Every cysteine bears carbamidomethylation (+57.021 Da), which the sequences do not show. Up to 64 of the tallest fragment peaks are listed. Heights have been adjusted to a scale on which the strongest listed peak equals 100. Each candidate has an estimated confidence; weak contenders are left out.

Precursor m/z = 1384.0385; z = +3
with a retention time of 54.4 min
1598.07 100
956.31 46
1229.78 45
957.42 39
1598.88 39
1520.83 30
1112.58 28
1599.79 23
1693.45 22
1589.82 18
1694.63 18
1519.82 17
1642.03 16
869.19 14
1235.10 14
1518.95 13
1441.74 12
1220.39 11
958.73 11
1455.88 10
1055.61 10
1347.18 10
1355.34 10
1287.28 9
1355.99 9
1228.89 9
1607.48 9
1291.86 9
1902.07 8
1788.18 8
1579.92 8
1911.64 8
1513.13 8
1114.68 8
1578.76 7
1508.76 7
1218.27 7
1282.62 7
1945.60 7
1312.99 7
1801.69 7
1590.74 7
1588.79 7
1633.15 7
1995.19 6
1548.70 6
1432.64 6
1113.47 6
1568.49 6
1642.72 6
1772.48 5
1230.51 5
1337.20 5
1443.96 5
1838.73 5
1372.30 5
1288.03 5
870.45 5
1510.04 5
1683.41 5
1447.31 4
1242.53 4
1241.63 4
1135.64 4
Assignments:
- y8, 869.19
- y9 +S, 956.31
- y10 +V, 1055.61
- y11 +G, 1112.58
- y12 +E, 1241.63
- y14 +SI, 1441.74
- y23++, 1228.89
- y29++, 1589.82
- b10, 1135.64
- b14, 1578.76
- b24++, 1355.34
- b27++ +SIE, 1519.82
- b29++ +GV, 1598.07
- b13-H2O, 1432.64
- b29-H2O++, 1588.79
- y11 13C, 1113.47
- b14 13C, 1579.92
Peptide candidates:
#1 LTAHEPPLLYDLSQDPGENYNVLESIEGVSPEALQALK (confidence 90%)
Mods: none; Molecular formula: C185H289N45O63; Precursor error: +3.4 ppm; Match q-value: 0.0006

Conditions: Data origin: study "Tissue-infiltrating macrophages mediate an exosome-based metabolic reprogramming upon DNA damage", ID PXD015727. In terms of species, the sample is from Mus musculus. Conditions of this sample: run type: fraction series; material: bone marrow-derived macrophage conditioned medium; medium: serum-free medium; time: 24 hours culture; extract: SDS-PAGE gel slices, in-gel trypsin digest. The proteins underwent trypsin digestion. What were the spectra measured on? LTQ Orbitrap. Fragment tolerance: 0.5 m/z.